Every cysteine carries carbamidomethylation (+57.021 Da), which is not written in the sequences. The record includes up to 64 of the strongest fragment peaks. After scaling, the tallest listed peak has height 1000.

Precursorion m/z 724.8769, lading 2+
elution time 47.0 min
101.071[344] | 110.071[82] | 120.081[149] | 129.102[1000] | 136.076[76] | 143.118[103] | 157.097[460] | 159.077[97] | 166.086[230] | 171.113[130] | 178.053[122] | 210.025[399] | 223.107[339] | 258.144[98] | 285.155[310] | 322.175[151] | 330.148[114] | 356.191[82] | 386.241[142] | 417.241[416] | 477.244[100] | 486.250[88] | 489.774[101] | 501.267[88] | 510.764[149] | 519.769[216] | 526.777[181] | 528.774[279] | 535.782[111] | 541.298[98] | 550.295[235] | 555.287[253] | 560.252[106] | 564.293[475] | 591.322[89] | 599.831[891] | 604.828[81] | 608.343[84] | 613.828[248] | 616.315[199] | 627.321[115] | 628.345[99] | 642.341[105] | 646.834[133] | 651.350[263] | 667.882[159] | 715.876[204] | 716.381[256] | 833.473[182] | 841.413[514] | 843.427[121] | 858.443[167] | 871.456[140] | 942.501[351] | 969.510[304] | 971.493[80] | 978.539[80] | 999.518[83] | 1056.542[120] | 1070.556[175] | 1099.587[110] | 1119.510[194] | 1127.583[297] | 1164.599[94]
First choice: GVQADRVDKSAVGF
Probability: 99%
Molecular formula: C62H101N19O21; Mass error: -1.9 ppm; Matched intensity: 58%; Bond coverage: 11 of 13; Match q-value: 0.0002; Protein match: Src substrate cortactin (CTTN, Q14247); Protein positions: 163-176; Species: Homo sapiens; Measured neutral mass: 1447.739 Da
Marked peaks: 101.07 imm Q, 120.08 imm F, 129.10 a2, 143.12 int. AV-CO, 157.10 b2, 159.08 int. SA, 166.09 y1, 171.11 int. AV, 223.11 y2, 258.14 int. SAV, 285.16 b3, 322.18 y3, 356.19 b4, 386.24 int. KSAV, 489.77 y9++, 519.77 b10-H2O++, 528.77 b10++, 555.29 b11-H2O++, 564.29 b11++, 604.83 b12-H2O++, 608.34 y6, 613.83 b12++, 627.32 b6, 642.34 b13++, 646.83 y12++, 715.88 parent-H2O++, 716.38 parent-H2O++ isotope, 841.41 b8, 969.51 b9, 978.54 y9, 1056.54 b10, 1099.59 a11, 1127.58 b11, 1164.60 y11

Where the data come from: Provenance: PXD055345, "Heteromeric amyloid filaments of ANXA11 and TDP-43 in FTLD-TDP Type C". The sample was obtained from Homo sapiens. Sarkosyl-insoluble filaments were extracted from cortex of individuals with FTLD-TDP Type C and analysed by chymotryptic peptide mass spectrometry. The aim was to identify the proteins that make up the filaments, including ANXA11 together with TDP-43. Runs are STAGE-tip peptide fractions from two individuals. Protease used: chymotrypsin. Acquired on Q Exactive Plus with HCD.